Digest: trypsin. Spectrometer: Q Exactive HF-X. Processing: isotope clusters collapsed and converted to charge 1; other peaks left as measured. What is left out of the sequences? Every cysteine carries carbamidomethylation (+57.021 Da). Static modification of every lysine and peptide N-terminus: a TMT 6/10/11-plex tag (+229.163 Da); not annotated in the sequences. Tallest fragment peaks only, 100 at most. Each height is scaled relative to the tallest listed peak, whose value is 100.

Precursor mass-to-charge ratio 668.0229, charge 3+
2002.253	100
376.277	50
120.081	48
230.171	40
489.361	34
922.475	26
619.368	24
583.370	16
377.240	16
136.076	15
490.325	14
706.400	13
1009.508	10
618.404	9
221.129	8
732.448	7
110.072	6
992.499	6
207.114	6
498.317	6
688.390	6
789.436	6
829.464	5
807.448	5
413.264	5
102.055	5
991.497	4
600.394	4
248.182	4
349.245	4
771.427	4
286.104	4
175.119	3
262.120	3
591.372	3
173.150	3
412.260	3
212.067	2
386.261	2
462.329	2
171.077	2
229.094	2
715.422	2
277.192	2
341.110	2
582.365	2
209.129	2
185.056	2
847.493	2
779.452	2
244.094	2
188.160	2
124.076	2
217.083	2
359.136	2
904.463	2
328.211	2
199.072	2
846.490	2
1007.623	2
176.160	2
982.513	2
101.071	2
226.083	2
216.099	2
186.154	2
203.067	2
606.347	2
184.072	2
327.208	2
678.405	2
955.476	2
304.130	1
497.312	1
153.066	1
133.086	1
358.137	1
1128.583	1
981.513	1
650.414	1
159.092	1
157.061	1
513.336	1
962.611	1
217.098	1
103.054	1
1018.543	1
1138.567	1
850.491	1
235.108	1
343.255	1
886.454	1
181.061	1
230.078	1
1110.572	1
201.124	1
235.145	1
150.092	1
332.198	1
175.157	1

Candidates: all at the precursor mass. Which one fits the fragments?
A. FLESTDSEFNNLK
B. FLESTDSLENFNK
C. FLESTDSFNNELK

C, namely FLESTDSFNNELK. The number of matched b and y ions is 10 for A, 8 for B and 12 for C.

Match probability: 99%
Matched peaks: Imm-E at 102.055, Imm-F at 120.081, internal-DS-H2O at 185.056, internal-ES-H2O at 199.072, internal-DS at 203.067, internal-SF-CO at 207.114, internal-NE-CO at 216.099, internal-ES at 217.083, internal-SF-H2O at 217.098, internal-NE-H2O at 226.083, internal-NN at 229.094, cleaved tag at 230.171, internal-SF at 235.108, internal-NE at 244.094, internal-FN at 262.120, a1 at 349.245, internal-NNE at 358.137, y1 at 376.277, b1 at 377.240, a2 at 462.329, y2 at 489.361, b2 at 490.325, a3 at 591.372, y3-H2O at 600.394, y3 at 618.404, b3 at 619.368, a4 at 678.405, b4-H2O at 688.390, b4 at 706.400, y4-NH3 at 715.422, y4 at 732.448, a5 at 779.452, b5-H2O at 789.436, b5 at 807.448, y5-NH3 at 829.464, y5 at 846.490, b6-H2O at 904.463, b6 at 922.475, a7 at 981.513, b7-H2O at 991.497, b7 at 1009.508, b8-H2O at 1138.567